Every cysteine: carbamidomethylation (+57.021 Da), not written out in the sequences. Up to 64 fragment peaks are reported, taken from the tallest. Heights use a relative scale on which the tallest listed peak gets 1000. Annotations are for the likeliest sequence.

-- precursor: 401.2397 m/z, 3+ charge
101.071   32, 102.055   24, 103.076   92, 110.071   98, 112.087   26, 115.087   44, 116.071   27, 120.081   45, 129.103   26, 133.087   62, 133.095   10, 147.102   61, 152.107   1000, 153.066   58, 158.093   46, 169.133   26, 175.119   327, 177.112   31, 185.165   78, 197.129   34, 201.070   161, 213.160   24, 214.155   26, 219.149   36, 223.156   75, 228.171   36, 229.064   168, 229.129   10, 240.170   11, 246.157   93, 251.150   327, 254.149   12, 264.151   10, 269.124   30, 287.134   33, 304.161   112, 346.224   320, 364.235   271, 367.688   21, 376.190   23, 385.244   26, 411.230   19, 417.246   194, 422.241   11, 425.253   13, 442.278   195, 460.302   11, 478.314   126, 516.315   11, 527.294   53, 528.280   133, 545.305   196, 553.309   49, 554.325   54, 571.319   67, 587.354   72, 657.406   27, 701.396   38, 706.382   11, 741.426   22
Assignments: y1+ +R at 175.119, y2+ +E at 304.161, y3+ +I at 417.246, y4+ +Q at 545.305, y5+ +K(cr) at 741.426, b2+ +HL at 251.150, b3+ +L at 364.235, b5+ +PK(cr) at 657.406, y1-NH3+ at 158.093, y2-NH3+ at 287.134, y4-H2O+ at 527.294, y4-NH3+ at 528.280, y4-H2O++ at 264.151, y6-NH3++ at 411.230, b3-H2O+ at 346.224, a2+ at 223.156, int PK(cr)Q at 422.241, imm(Q) at 101.071, imm(E) at 102.055, imm(H) at 110.071, imm(R-NH3) at 112.087
Top hit: HLLPK(cr)QIER (almost certain, 99%)
Modifications: crotonylation on K5 | Chemical formula: C55H92N16O14 | Monoisotopic mass: 1200.6979 Da | Matched intensity: 45% | Bonds covered: 7 of 8 | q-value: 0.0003 | Source protein: Lon protease (lon, P0A9M0) | Residues: 505-513 | Organism: Escherichia coli | Observed mass: 1200.697 Da | Stretches of unproven order: H1-L2

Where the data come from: Sample origin: Escherichia coli. Recorded for this sample: material: whole-cell protein; genotype: wild type; extract: crotonyl-lysine peptide enrichment. Proteolytic enzyme: trypsin. Acquisition details: instrument Q Exactive, fragmentation HCD.